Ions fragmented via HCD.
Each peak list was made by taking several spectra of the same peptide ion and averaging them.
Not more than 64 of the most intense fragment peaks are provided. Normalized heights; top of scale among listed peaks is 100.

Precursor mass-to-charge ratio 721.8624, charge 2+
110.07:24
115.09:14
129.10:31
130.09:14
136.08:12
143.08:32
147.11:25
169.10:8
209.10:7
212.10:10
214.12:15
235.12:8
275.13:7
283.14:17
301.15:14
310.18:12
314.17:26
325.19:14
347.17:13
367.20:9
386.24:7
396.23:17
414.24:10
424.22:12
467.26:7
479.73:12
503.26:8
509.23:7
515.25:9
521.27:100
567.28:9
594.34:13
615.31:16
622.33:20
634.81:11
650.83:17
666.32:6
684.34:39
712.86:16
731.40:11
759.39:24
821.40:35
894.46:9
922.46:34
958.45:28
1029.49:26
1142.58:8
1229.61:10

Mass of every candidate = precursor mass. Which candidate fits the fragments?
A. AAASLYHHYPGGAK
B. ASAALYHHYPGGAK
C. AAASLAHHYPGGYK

The answer is C. A count of matched b and y ions gives 11 for A, 6 for B and 23 for C.

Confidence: 99%
Identified fragments:
m/z 521.27: y5
m/z 684.34: y6
m/z 821.40: y7
m/z 922.46: b9
m/z 143.08: b2
m/z 129.10: y1-H2O
m/z 958.45: y8
m/z 1029.49: y9
m/z 147.11: y1
m/z 759.39: b8
m/z 110.07: immonium H
m/z 622.33: b7
m/z 650.83: y12 2+
m/z 283.14: b4-H2O
m/z 396.23: b5-H2O
m/z 712.86: parent-H2O 2+
m/z 615.31: y11 2+
m/z 214.12: b3
m/z 130.09: y1-NH3
m/z 115.09: a2
m/z 301.15: b4
m/z 594.34: a7
m/z 424.22: y4
m/z 479.73: y8 2+
m/z 310.18: y2
m/z 136.08: immonium Y
m/z 731.40: a8
m/z 212.10: internal-PGG
m/z 414.24: b5
m/z 1229.61: y11
m/z 567.28: b12 2+
m/z 515.25: y9 2+
m/z 894.46: a9
m/z 367.20: y3
m/z 1142.58: y10
m/z 386.24: a5
m/z 509.23: internal-AHHY
m/z 275.13: internal-HH
m/z 209.10: internal-AH
m/z 467.26: b6-H2O